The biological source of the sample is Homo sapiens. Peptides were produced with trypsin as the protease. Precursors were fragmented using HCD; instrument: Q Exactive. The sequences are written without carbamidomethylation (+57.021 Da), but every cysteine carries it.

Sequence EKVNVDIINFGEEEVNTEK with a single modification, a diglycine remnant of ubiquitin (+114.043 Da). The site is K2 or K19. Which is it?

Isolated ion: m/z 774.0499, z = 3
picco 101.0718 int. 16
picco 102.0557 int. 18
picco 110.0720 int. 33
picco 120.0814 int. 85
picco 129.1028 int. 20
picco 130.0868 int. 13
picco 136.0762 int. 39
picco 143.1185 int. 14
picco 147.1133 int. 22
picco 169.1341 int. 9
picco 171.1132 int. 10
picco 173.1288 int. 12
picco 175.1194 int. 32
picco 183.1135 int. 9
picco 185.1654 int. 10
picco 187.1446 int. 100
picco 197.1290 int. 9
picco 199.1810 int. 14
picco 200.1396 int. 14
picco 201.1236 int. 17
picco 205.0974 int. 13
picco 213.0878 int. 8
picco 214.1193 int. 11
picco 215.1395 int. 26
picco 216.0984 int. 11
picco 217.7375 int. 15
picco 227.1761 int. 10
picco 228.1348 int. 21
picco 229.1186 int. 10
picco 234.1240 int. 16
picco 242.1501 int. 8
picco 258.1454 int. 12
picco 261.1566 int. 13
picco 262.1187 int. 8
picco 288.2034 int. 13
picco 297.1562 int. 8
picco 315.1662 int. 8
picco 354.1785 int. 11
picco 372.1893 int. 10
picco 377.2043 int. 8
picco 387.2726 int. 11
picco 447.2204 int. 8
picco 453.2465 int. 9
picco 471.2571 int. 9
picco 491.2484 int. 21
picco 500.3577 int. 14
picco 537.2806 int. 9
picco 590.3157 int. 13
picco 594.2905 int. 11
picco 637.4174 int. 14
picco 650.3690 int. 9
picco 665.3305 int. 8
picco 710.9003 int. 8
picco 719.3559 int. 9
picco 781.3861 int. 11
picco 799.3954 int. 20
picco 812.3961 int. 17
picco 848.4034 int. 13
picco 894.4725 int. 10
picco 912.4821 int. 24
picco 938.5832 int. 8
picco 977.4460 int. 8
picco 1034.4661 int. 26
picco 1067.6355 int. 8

A fit to y1 at 147.1133, b7 at 912.4821 and y9 at 1034.4661 is obtained with K2 and not with K19. It sits on K2: EK(gg)VNVDIINFGEEEVNTEK.

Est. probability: 99%
Peak labels:
immonium F	120.0814
y9	1034.4661
b7	912.4821
y1	147.1133
y4	491.2484
y1-H2O	129.1028
b6	799.3954
a1	102.0557
y7	848.4034
y5	590.3157
y1-NH3	130.0868
y2-H2O	258.1454
b6-H2O	781.3861
b2-H2O	354.1785
b7-H2O	894.4725
b2	372.1893
y6	719.3559
b3	471.2571
b3-H2O	453.2465
int VNT-H2O	297.1562
y3	377.2043
y8	977.4460
int VNT	315.1662